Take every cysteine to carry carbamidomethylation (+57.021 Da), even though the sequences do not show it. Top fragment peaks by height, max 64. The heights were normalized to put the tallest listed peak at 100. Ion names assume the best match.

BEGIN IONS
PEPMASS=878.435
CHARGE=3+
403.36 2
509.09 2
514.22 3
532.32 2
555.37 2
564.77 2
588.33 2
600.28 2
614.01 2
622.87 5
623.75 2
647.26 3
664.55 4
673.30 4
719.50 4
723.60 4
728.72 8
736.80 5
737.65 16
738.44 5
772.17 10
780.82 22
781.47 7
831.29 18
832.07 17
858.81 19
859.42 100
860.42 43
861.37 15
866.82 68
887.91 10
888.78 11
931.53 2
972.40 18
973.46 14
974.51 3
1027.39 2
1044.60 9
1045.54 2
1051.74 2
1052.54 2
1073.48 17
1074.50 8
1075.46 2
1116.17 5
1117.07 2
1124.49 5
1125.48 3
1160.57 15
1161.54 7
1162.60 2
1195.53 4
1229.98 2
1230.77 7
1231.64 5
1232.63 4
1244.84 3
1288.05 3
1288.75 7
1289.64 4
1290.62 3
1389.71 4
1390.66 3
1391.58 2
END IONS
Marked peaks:
647.26: y5
859.42: y7
972.40: y8
1073.48: y9
1160.57: y10
1288.75: y12
1389.71: y13
1195.53: y23²⁺
931.53: b9
1044.60: b10
622.87: b12²⁺
673.30: b13²⁺
737.65: b15²⁺
780.82: b16²⁺
831.29: b17²⁺
887.91: b18²⁺
614.01: b12-H2O²⁺
772.17: b16-H2O²⁺
860.42: y7 13C
973.46: y8 13C
1045.54: b10 13C
1074.50: y9 13C
1161.54: y10 13C
1289.64: y12 13C
1390.66: y13 13C
Possible sequences: {"DKGTGKEQSISITGASTLPN(deam)EEVDR": "95%"}
Modifications: deamidation on N20 | Formula: C108H181N31O45 | Calculated monoisotopic mass: 2632.2828 Da | Matched intensity: 59% | Protein: Chaperone protein DnaK (dnaK, A0ABT6F1E4) | Position in protein: 484-508 | Observed mass: 2632.283 Da | Order taken from the database: D1-K2, G3-S9, S11-I12, G14-A15, P19-N20, E21-R25

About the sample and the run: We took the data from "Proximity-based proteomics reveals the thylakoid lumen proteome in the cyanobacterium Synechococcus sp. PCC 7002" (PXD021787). The study's record names Synechococcus sp. and Picosynechococcus sp. PCC 7002. Experimental condition: strain: PCC 7002; material: cells; medium: A+ medium, 37 °C, continuous light; treatment: biotin-phenol 2.5 mM 30 min then H2O2 10 mM 1 min (APEX2 labelling); extract: streptavidin enrichment of biotinylated proteins, on-bead trypsin digest. Proteolytic enzyme: trypsin. Data acquired on Q Exactive HF-X. Fragment tolerance: 0.5 m/z.